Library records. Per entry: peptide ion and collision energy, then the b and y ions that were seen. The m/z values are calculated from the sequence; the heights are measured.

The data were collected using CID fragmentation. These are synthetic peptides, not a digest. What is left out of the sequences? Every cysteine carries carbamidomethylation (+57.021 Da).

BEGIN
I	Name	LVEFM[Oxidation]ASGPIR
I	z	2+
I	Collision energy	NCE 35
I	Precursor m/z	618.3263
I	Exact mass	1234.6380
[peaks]
'1023.4928': 1000 y9
'442.2773': 919 y4
'600.3464': 833 y6
'894.4502': 711 y8
'747.3818': 488 y7
'529.3093': 469 y5
'512.2501': 432 y9²⁺
'794.3753': 346 b7
'1061.5336': 292 b10
'213.1598': 287 b2
'707.3433': 263 b6
'385.2558': 229 y3
'342.2024': 204 b3
'851.3968': 154 b8
'636.3062': 133 b5
'489.2708': 132 b4
'447.7287': 114 y8²⁺
'561.7842': 97 y10²⁺
'374.1945': 49 y7²⁺
'175.1190': 47 y1
'948.4495': 21 b9
'288.2030': 17 y2
'1122.5612': 12 y10
'265.1583': 7 y5²⁺
END

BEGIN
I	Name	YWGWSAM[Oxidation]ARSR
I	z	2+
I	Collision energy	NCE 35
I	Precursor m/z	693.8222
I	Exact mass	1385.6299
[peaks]
'519.2509': 1000 y9²⁺
'350.1499': 955 b2
'1212.5255': 913 b10
'612.2905': 714 y10²⁺
'636.3246': 635 y5
'593.2507': 612 b4
'489.2892': 539 y4
'1037.4945': 388 y9
'407.1714': 347 b3
'1125.4934': 286 b9
'262.1510': 218 y2
'606.7664': 211 b10²⁺
'751.3198': 207 b6
'794.3937': 195 y7
'969.3923': 190 b8
'707.3617': 182 y6
'563.2504': 147 b9²⁺
'418.2521': 65 y3
'1223.5739': 45 y10
END

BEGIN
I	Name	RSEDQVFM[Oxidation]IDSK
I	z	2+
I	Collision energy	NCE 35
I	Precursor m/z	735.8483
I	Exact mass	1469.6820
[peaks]
'1237.5518': 1000 b10
'488.2100': 857 b4
'983.4866': 462 y8
'234.1448': 370 y2
'862.4053': 337 b7
'715.3369': 324 b6
'1122.5248': 278 b9
'1009.4407': 229 b8
'1324.5837': 166 b11
'756.3597': 149 y6
'349.1718': 131 y3
'462.2558': 116 y4
'609.2913': 106 y5
'616.2686': 102 b5
'373.1830': 73 b3
'505.2240': 61 b8²⁺
'1098.5135': 54 y9
'855.4280': 37 y7
'662.7955': 31 b11²⁺
'1314.5883': 20 y11
'431.7063': 18 b7²⁺
'244.1404': 17 b2
'561.7661': 16 b9²⁺
'358.1721': 9 b6²⁺
'1227.5562': 6 y10
'657.7977': 5 y11²⁺
'428.2177': 5 y7²⁺
'492.2469': 4 y8²⁺
'614.2817': 2 y10²⁺
END

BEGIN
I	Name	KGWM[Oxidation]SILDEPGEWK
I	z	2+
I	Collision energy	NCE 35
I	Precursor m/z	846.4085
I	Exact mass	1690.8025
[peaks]
'616.3090': 1000 y5
'947.4655': 907 b8
'745.3515': 786 y6
'1076.5081': 704 b9
'1359.6249': 473 b12
'973.4625': 333 y8
'333.1921': 312 y2
'1173.5609': 250 b10
'1173.5786': 250 y10
'860.3785': 209 y7
'719.3545': 169 b6
'832.4386': 143 b7
'1563.7148': 129 y13
'1545.7042': 100 b13
'1086.5466': 92 y9
'782.3610': 86 y13²⁺
'753.8503': 80 y12²⁺
'773.3558': 69 b13²⁺
'1320.6140': 57 y11
'519.2384': 50 b4
'519.2562': 50 y4
'606.2704': 40 b5
'372.2030': 32 b3
'615.7948': 31 b11²⁺
'680.3161': 28 b12²⁺
'1230.5823': 27 b11
'587.2841': 25 b10²⁺
'587.2930': 25 y10²⁺
'462.2347': 21 y3
'1506.6934': 20 y12
'660.8107': 20 y11²⁺
'430.6929': 16 y7²⁺
'487.2349': 11 y8²⁺
'474.2364': 9 b8²⁺
'538.7577': 7 b9²⁺
END

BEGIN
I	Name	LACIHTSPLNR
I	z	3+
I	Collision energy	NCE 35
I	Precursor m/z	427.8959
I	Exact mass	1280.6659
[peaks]
'584.7982': 1000 y10²⁺
'185.1284': 174 b2
'499.2987': 169 y4
'469.2643': 90 y8²⁺
'250.1530': 78 y4²⁺
'586.3307': 67 y5
'392.1945': 65 b7²⁺
'345.1591': 63 b3
'412.7223': 48 y7²⁺
'687.3784': 40 y6
'348.6785': 39 b6²⁺
'298.1547': 36 b5²⁺
'595.3021': 26 b5
'402.2459': 15 y3
'783.3818': 13 b7
'344.1928': 10 y6²⁺
'554.2844': 10 b10²⁺
'824.4373': 10 y7
'289.1619': 10 y2
'293.6690': 6 y5²⁺
'458.2432': 4 b4
'696.3497': 4 b6
'440.7209': 3 b8²⁺
'497.2629': 2 b9²⁺
'175.1190': 2 y1
'937.5214': 1 y8
'880.4346': 1 b8
'145.0846': 1 y2²⁺
'1097.5520': 1 y9
END

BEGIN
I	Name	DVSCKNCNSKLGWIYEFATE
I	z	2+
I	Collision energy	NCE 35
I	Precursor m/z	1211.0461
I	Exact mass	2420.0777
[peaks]
'1153.5326': 1000 y19²⁺
'1662.7727': 926 b14
'1193.5038': 858 b10
'1086.9957': 683 b18²⁺
'1549.6886': 665 b13
'1137.5195': 643 b19²⁺
'1103.9984': 622 y18²⁺
'1051.4772': 572 b17²⁺
'978.3768': 549 b8
'1306.5879': 514 b11
'980.4671': 418 y16²⁺
'977.9429': 329 b16²⁺
'1363.6093': 278 b12
'759.3196': 278 y6
'1065.4088': 270 b9
'1831.8319': 257 y15
'1115.5044': 251 y9
'1825.8361': 250 b15
'1060.4824': 243 y17²⁺
'1356.6835': 186 y11
'913.4216': 183 b15²⁺
'864.3339': 183 b7
'872.4036': 180 y7
'704.3032': 177 b6
'1443.7155': 160 y12
'1058.4829': 127 y8
'1557.7584': 125 y13
'1717.7891': 124 y14
'1954.8785': 114 b16
'596.2562': 93 y5
'831.8900': 92 b14²⁺
'467.2137': 75 y4
'590.2603': 73 b5
'1228.5885': 63 y10
'462.1653': 53 b4
'775.3480': 50 b13²⁺
'859.3981': 42 y14²⁺
'916.4196': 39 y15²⁺
'779.3828': 36 y13²⁺
'1959.9269': 31 y16
'722.3614': 31 y12²⁺
'597.2555': 28 b10²⁺
'682.3083': 25 b12²⁺
'678.8453': 20 y11²⁺
END

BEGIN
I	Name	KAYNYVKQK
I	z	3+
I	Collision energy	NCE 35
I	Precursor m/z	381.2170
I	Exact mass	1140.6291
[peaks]
'507.2744': 1000 y8²⁺
'471.7558': 314 y7²⁺
'363.2027': 136 b3
'403.2664': 130 y3
'333.2027': 89 y5²⁺
'477.2456': 69 b4
'147.1128': 61 y1
'640.3090': 60 b5
'502.3347': 59 y4
'498.2691': 56 b8²⁺
'275.1714': 38 y2
'320.6581': 34 b5²⁺
'251.6710': 26 y4²⁺
'390.2242': 21 y6²⁺
'239.1264': 19 b4²⁺
'200.1394': 14 b2
'202.1368': 13 y3²⁺
'779.4410': 13 y6
'665.3981': 10 y5
'739.3774': 9 b6
'867.4723': 9 b7
'182.1050': 2 b3²⁺
'138.0893': 2 y2²⁺
END

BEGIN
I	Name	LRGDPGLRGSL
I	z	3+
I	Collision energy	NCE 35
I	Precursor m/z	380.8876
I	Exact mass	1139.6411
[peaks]
'505.2805': 1000 b10²⁺
'298.6612': 521 b6²⁺
'433.2538': 489 b8²⁺
'355.2032': 352 b7²⁺
'432.2565': 333 y4
'442.2408': 251 b4
'545.3406': 247 y5
'350.2110': 241 y7²⁺
'596.3151': 131 b6
'276.1554': 128 y3
'514.2858': 120 y10²⁺
'273.1739': 88 y5²⁺
'270.1505': 88 b5²⁺
'270.1924': 88 b2
'132.1019': 86 y1
'221.6241': 85 b4²⁺
'602.3621': 70 y6
'461.7645': 32 b9²⁺
'327.2139': 32 b3
'699.4148': 32 y7
'301.6847': 28 y6²⁺
'219.1339': 15 y2
'539.2936': 12 b5
'436.2352': 9 y9²⁺
'164.1106': 1 b3²⁺
END

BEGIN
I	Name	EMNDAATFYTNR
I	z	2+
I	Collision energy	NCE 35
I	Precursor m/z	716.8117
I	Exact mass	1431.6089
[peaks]
'801.3890': 1000 y6
'553.2729': 983 y4
'700.3413': 690 y5
'872.4261': 677 y7
'390.2096': 321 y3
'472.2352': 314 y8²⁺
'632.2344': 202 b6
'943.4632': 196 y8
'561.1973': 135 b5
'1172.5331': 122 y10
'880.3505': 107 b8
'1058.4901': 100 y9
'1043.4138': 86 b9
'652.2904': 68 y11²⁺
'490.1602': 62 b4
'289.1619': 59 y2
'1303.5736': 53 y11
'733.2821': 52 b7
'261.0904': 39 b2
'1144.4615': 37 b10
'401.1981': 15 y6²⁺
'375.1333': 14 b3
'1258.5045': 13 b11
END

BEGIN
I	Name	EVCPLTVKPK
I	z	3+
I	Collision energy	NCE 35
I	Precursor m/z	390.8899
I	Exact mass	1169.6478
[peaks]
'471.7757': 1000 y8²⁺
'572.3766': 956 y5
'372.2605': 633 y3
'343.2340': 243 y6²⁺
'391.7604': 198 y7²⁺
'486.2017': 163 b4
'685.4607': 148 y6
'286.6920': 123 y5²⁺
'244.1656': 85 y2
'521.3099': 69 y9²⁺
'229.1183': 44 b2
'147.1128': 23 y1
'236.1681': 21 y4²⁺
'464.2520': 12 b8²⁺
'186.6339': 6 y3²⁺
'512.7784': 4 b9²⁺
'599.2858': 1 b5
'782.5134': 1 y7
'389.1489': 1 b3
'799.4019': 1 b7
END

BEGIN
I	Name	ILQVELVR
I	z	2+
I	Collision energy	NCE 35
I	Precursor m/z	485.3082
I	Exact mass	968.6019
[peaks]
'743.4410': 1000 y6
'615.3824': 553 y5
'372.2242': 405 y6²⁺
'227.1754': 309 b2
'355.2340': 274 b3
'516.3140': 246 y4
'274.1874': 129 y2
'454.3024': 120 b4
'696.4291': 102 b6
'428.7662': 100 y7²⁺
'387.2714': 99 y3
'795.4974': 77 b7
'175.1190': 73 y1
'583.3450': 55 b5
'856.5251': 48 y7
'258.6606': 3 y4²⁺
'308.1949': 1 y5²⁺
END